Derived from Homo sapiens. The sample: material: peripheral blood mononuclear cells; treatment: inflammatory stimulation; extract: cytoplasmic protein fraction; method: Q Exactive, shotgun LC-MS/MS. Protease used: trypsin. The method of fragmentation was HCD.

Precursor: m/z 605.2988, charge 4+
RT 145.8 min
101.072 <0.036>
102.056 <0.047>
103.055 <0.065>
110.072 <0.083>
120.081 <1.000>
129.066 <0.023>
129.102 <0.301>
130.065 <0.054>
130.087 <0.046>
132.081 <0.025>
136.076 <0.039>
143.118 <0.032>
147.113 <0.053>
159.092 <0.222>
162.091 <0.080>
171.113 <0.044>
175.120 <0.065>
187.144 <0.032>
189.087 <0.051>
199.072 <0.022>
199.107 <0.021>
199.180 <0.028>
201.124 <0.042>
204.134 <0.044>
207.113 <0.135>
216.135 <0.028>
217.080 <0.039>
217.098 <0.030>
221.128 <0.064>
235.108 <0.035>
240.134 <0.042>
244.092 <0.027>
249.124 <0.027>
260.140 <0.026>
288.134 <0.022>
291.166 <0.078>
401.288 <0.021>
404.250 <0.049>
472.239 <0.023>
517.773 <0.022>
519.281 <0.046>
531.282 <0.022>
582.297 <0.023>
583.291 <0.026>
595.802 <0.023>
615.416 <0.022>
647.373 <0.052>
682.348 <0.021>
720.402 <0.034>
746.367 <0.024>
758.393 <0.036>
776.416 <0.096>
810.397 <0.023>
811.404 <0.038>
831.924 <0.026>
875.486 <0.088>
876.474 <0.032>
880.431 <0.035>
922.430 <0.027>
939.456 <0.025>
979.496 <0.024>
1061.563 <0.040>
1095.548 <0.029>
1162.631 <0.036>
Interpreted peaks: 120.081 [immonium F], 129.102 [y1-H2O], 159.092 [immonium W], 207.113 [a2], 776.416 [y7], 875.486 [y8], 291.166 [y3], 221.128 [int TF-CO], 147.113 [y1], 647.373 [y6], 404.250 [y4], 102.056 [immonium E], 519.281 [y5], 130.087 [y1-NH3], 204.134 [y2], 201.124 [int VT], 1061.563 [y9], 235.108 [b2], 217.098 [b2-H2O], 216.135 [int SK], 249.124 [int TF], 244.092 [int EGG], 260.140 [y5(2+)], 472.239 [int VEKD], 531.282 [y9(2+)], 288.134 [int TW]
Putative peptide: FSESSKEGGVTFTWVEKDISGK
Confidence: 0.99
Chemical formula: C108H164N26O37
Theoretical neutral mass: 2417.1751 Da
Explained intensity: 67%
Backbone bonds with an ion: 10 of 21
Protein match: Signal transducer and activator of transcription 3 (STAT3, P40763)
Measured neutral mass: 2417.166 Da
Order taken from the database: F1-S2, E3-T13